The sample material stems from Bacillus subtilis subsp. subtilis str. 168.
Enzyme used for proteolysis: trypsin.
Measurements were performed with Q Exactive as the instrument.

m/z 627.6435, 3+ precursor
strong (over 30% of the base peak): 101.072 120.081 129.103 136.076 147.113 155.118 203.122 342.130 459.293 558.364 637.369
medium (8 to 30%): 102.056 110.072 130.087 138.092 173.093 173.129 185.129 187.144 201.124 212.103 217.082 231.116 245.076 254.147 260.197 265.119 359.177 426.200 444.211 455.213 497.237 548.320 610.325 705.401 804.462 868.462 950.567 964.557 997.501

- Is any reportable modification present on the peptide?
  Yes. On the peptide: oxidation on M11.

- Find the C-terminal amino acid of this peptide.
  Lysine, written K.

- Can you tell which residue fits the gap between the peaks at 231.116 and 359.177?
  Peak-to-peak difference 128.061; matches glutamine (Q), residue mass 128.059.

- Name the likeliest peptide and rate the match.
  VMQPEDLAEYM[Oxidation]VAQLK
Reliability: 0.99

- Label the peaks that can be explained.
  101.07 [Q immonium], 102.06 [E immonium], 129.10 [y_1-18], 130.09 [y_1-17], 136.08 [Y immonium], 147.11 [y_1], 185.13 [internal LA], 203.12 [a_2], 217.08 [internal ED-28], 231.12 [b_2], 245.08 [internal ED], 260.20 [y_2], 342.13 [internal PED], 359.18 [b_3], 455.21 [internal PEDL], 459.29 [y_4], 558.36 [y_5], 705.40 [y_6], 804.46 [y_7-64], 868.46 [y_7], 997.50 [y_8]

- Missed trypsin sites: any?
  None present.

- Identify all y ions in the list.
  y1, y2, y4, y5, y6, y7 and y8.